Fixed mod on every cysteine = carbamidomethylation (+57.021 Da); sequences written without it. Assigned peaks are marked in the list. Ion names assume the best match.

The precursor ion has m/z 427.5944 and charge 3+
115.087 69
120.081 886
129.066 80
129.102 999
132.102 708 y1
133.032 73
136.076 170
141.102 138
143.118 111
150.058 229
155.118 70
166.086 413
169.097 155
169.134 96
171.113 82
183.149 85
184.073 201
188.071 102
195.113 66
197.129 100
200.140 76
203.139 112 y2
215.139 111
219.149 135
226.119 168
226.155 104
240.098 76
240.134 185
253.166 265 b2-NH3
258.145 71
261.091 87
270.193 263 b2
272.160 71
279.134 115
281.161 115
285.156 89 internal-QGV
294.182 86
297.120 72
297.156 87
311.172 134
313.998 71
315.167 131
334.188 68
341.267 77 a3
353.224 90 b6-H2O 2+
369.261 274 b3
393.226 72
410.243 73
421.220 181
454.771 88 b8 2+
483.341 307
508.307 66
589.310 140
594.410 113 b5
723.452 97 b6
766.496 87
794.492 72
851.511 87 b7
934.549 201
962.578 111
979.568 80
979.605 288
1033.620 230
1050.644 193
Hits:
- IRVPKEQGVAAL, secure, 99%
Molecular formula: C57H101N17O16
Calculated monoisotopic mass: 1279.7612 Da
Error: +0.1 ppm
Cleavages seen: 8 of 11
Order not fixed by the main ion series: I1-R2, P4-K5, V9-A10

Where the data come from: Taxon: Caenorhabditis elegans. Protease: chymotrypsin.